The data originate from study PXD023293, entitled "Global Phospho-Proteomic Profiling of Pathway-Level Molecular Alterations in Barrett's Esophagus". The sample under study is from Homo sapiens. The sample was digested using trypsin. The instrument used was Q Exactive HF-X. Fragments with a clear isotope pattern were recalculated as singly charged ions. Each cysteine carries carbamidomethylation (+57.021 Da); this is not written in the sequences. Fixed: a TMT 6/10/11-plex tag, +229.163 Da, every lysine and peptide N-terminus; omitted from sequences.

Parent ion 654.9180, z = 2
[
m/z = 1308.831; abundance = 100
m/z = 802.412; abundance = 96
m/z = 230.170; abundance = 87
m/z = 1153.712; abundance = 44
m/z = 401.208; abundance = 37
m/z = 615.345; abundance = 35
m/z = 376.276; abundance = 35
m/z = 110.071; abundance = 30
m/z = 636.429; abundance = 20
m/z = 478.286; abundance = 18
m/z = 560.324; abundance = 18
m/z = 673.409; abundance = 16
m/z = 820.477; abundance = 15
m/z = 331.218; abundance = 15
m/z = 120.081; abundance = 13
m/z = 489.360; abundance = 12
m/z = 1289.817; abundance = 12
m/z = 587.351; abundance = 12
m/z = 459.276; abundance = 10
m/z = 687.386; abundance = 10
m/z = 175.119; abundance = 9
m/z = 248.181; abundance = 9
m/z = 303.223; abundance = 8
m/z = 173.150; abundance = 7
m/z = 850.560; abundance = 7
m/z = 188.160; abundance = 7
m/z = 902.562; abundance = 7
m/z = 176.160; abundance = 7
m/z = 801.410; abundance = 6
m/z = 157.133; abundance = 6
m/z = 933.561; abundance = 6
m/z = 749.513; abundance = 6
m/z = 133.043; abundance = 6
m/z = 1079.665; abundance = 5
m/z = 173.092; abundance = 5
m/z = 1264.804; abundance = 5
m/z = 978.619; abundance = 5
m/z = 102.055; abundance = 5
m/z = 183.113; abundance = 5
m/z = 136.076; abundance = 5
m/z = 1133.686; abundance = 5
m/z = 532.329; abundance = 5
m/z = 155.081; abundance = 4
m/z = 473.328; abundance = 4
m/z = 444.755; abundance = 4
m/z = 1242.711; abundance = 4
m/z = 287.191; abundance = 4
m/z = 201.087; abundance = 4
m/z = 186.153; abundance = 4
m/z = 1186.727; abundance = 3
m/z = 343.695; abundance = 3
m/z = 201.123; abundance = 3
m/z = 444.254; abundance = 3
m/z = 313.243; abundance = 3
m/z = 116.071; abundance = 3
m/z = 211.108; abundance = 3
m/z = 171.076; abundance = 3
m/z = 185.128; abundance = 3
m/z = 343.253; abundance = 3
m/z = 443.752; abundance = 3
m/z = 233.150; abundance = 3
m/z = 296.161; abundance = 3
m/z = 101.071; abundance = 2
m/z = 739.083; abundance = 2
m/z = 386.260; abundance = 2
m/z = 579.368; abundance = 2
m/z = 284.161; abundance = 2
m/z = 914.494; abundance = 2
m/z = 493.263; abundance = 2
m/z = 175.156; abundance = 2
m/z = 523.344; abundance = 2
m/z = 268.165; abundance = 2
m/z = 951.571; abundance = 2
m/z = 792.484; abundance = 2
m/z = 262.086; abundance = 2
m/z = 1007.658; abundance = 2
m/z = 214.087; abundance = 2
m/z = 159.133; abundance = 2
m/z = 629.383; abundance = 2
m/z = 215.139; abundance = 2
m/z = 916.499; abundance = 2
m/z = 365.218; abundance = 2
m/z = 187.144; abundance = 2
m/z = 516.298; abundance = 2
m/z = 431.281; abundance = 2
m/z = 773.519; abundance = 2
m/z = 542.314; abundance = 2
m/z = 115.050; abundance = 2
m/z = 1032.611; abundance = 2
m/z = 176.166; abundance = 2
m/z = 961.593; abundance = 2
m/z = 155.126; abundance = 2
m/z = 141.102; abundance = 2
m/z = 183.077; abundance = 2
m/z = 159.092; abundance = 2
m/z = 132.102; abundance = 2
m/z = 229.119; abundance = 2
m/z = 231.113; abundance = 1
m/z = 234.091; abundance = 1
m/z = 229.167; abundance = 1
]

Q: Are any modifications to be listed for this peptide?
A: No.

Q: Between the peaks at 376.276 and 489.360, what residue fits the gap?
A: The difference is 113.084, which corresponds to leucine or isoleucine (L/I), residue mass 113.084.

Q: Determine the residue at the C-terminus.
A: It is lysine (K).

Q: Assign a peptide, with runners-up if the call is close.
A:
1. TQTIFLK | 0.99

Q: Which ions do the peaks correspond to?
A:
101.071: Imm-Q
120.081: Imm-F
230.170: cleaved tag
303.223: a1
331.218: b1
376.276: y1
431.281: a2
459.276: b2
489.360: y2
532.329: a3
542.314: b3-H2O
560.324: b3
636.429: y3
673.409: b4
749.513: y4
792.484: a5
820.477: b5
850.560: y5
933.561: b6
961.593: y6-NH3
978.619: y6
1308.831: precursor

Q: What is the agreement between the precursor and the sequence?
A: The calculated value is m/z 654.9182, and the resulting error is -0.3 ppm.